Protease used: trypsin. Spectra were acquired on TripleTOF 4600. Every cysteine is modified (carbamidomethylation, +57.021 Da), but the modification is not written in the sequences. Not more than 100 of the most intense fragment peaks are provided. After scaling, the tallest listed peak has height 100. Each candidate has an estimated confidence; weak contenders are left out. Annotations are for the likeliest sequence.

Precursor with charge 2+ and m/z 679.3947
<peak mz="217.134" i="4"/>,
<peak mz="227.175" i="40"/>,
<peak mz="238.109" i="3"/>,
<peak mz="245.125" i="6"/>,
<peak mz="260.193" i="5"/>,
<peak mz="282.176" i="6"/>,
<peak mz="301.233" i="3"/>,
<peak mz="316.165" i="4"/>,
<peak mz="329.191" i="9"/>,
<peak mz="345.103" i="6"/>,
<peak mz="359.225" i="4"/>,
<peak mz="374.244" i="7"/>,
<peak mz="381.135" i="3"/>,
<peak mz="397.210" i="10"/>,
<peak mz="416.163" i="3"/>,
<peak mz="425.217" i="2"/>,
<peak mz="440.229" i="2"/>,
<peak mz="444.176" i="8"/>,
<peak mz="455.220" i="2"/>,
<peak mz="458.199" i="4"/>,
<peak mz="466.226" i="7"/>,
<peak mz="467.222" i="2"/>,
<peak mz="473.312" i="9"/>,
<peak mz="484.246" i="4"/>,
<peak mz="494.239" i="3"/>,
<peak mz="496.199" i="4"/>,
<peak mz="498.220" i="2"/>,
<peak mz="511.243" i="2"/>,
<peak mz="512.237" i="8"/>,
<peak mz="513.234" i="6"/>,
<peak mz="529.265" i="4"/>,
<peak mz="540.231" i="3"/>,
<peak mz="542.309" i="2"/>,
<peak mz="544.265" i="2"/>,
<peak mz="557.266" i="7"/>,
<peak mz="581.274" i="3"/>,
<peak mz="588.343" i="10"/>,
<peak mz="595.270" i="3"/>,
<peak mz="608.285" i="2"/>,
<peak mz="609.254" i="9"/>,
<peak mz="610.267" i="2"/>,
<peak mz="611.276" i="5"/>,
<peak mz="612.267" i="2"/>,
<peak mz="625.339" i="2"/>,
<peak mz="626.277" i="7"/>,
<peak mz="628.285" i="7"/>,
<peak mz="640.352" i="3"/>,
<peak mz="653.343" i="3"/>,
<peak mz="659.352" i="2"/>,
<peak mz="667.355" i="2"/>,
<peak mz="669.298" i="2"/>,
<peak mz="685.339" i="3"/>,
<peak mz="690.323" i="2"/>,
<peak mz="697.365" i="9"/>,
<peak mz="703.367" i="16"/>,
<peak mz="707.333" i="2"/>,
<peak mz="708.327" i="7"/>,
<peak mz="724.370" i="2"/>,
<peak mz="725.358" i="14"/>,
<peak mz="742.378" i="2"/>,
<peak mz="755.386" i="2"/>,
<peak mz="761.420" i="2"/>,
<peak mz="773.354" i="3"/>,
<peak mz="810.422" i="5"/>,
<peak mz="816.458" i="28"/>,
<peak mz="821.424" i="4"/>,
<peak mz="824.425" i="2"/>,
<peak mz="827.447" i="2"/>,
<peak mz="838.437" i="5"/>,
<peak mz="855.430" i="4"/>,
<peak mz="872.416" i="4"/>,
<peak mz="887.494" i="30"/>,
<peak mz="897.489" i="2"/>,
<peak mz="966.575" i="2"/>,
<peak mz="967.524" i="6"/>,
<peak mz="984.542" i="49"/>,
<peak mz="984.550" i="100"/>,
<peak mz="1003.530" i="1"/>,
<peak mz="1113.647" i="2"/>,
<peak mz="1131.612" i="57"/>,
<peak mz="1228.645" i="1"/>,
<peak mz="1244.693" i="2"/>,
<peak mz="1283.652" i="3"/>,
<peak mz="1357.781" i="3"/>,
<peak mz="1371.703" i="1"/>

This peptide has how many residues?
A total of 12 residues.

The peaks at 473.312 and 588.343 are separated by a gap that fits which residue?
That is a gap of 115.031, so it matches aspartate (D) (residue mass 115.027).

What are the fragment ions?
y2 at 260.193; y4 at 473.312; y5 at 588.343; y6 at 703.367; y7 at 816.458; y8 at 887.494; y9 at 984.542; y10 at 1131.612; y11 at 1244.693; b2 at 227.175; b3 at 374.244; y6-H2O at 685.339; y9-NH3 at 967.524; prec at 1357.781; internal FPA at 316.165; internal PALD at 397.210; internal DDNV at 444.176; internal PALDD at 512.237; internal PALDDN at 626.277

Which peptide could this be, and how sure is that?
LLFPALDDNVLK
Confidence in the match: 99%
Other possibilities: none close